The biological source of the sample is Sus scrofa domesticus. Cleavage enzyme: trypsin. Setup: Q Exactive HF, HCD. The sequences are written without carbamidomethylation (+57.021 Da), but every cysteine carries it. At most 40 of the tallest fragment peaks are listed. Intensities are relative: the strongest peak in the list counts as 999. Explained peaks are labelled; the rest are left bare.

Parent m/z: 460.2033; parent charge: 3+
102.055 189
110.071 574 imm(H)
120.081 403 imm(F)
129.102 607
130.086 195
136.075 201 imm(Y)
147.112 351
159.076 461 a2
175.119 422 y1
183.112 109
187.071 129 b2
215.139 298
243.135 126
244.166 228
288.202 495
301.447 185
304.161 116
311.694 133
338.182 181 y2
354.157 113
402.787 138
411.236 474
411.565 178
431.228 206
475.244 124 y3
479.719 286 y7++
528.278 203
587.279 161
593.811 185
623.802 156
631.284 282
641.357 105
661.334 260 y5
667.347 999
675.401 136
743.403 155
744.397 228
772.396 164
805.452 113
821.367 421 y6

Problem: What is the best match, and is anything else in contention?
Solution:
  DASFHCSVHYR [almost certain]